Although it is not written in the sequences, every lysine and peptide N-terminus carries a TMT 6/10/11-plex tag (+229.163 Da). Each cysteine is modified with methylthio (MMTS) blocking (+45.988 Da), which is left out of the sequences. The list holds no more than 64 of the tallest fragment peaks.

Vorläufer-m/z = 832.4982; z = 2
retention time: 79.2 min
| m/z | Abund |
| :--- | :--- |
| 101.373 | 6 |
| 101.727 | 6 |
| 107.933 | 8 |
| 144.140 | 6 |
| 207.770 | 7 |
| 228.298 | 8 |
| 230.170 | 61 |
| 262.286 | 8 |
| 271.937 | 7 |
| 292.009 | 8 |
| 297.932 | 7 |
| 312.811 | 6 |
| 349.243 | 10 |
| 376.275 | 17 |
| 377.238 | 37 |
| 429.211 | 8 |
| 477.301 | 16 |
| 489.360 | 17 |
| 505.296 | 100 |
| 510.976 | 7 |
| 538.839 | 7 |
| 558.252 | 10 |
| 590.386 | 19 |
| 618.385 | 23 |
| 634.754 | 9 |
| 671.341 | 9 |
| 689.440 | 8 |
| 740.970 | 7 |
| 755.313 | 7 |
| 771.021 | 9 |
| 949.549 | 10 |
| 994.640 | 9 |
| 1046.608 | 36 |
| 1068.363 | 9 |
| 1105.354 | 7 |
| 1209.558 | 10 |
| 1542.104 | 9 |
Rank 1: FQIPPYAELK (0.99)
PTMs: only the fixed ones | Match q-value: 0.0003 | Source protein: Peptidyl-prolyl cis-trans isomerase FKBP4 (FKBP4, P27124) | Location: 235-244
Explained peaks:
- 230.17: tag ion
- 349.24: a1
- 376.28: y1
- 377.24: b1
- 429.21: PPYA internal
- 477.30: a2
- 489.36: y2
- 505.30: b2
- 558.25: PPYAE internal
- 590.39: a3
- 618.39: b3
- 671.34: PPYAEL internal
- 689.44: y4
- 949.55: y6

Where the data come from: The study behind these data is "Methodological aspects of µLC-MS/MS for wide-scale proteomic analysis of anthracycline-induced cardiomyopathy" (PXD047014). The sample analysed here came from Oryctolagus cuniculus. Sample conditions: strain: New Zealand White; material: left ventricular myocardium; tmt channels: daunorubicin-treated and saline control, 3 animals each. The peptides result from digestion with trypsin. Peptides were fragmented with HCD and the spectra were recorded on Q Exactive.